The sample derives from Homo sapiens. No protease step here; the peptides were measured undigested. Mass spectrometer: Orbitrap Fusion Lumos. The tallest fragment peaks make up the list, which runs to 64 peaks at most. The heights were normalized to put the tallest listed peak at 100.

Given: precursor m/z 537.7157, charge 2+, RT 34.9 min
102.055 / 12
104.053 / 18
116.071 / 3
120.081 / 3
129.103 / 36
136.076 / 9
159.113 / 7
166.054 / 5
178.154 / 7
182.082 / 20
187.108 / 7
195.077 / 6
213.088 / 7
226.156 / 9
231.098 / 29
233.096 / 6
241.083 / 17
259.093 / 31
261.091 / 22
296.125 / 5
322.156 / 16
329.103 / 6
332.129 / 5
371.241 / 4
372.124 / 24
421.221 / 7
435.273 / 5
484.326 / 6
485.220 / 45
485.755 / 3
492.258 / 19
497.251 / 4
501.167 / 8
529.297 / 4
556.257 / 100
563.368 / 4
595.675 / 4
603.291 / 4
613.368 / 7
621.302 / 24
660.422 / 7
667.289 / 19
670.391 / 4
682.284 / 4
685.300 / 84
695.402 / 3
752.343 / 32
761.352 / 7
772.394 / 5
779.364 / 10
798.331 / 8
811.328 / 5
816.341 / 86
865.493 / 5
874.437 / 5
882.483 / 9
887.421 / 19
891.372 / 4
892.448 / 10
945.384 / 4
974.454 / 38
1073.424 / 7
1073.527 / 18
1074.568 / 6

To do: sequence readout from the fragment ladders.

Precursor neutral mass is 1073.417 Da (m/z 537.7157, charge state 2+).

Stepping through the y ions from the C-terminus, beginning from water plus a proton (19.018):
y1 166.054: +147.036 = M(+15.99)
y2 322.156: +156.102 = R
y3 485.220: +163.064 = Y
y4 556.257: +71.037 = A
y5 685.300: +129.043 = E
y6 816.341: +131.041 = M
y7 945.384: +129.043 = E
Going from the last y ion to the whole peptide (MH+): 129.04 = E

The spectrum matches EEMEAYRM[Oxidation], whose calculated mass is 1073.416 Da.

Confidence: almost certain
Marked peaks: a1+ (102.055), immonium M (104.053), immonium Y (136.076), y1+ (166.054), a2+ (231.098), int. EM-CO (233.096), b2-H2O+ (241.083), b2+ (259.093), int. EM (261.091), y2+ (322.156), int. MEA (332.129), b3-H2O+ (372.124), y3-CH4SO+ (421.221), y3+ (485.220), y4-CH4SO+ (492.258), b4-H2O+ (501.167), y4+ (556.257), y5-CH4SO+ (621.302), y5-H2O+ (667.289), y5+ (685.300), y6-CH4SO+ (752.343), y6-H2O+ (798.331), y6+ (816.341), b7-H2O+ (891.372), y7+ (945.384)